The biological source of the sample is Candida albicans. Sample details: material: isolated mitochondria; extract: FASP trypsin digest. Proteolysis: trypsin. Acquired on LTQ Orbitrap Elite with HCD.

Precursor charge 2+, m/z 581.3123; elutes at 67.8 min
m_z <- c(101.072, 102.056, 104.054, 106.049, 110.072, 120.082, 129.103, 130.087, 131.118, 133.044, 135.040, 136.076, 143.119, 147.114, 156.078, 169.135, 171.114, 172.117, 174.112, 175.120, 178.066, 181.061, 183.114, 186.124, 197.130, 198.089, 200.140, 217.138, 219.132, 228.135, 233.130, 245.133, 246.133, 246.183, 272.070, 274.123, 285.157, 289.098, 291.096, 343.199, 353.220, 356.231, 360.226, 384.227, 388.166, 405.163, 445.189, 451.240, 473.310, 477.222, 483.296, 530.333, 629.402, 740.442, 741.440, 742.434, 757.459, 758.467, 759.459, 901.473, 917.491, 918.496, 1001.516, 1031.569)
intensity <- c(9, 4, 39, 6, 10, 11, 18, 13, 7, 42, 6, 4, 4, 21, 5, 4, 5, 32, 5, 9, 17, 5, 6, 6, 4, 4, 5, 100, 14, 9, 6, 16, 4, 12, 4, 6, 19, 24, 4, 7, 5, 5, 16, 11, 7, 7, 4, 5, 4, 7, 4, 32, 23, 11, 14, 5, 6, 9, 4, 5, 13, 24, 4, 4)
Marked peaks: 147.114 = y_1; 246.183 = y_2; 360.226 = y_3; 473.310 = y_4; 530.333 = y_5; 629.402 = y_6; 757.459 = y_7; 917.491 = y_8; 245.133 = b_2; 405.163 = b_3; 129.103 = y_1-H2O; 130.087 = y_1-NH3; 343.199 = y_3-NH3; 740.442 = y_7-NH3; 217.138 = a_2; 143.119 = internal GL-CO; 171.114 = internal GL; 200.140 = internal QV-CO; 228.135 = internal QV; 274.123 = internal LC[+57.0215]; 285.157 = internal QVG; 289.098 = internal C[+57.0215]Q; 384.227 = internal VGLN; 388.166 = internal C[+57.0215]QV; 445.189 = internal C[+57.0215]QVG; 101.072 = Q immonium; 104.054 = M immonium; 133.044 = C(cam) immonium
Best match: MLC[+57.0215]QVGLNVK (0.99)
Elemental formula: C49H88N14O14S2; Error: +4.7 ppm; Backbone bonds with an ion: 8 of 9; From protein: TMEM205-like domain-containing protein (CAALFM_C113190WA, A0A1D8PFM0); Position in protein: 1-10; Species: Candida albicans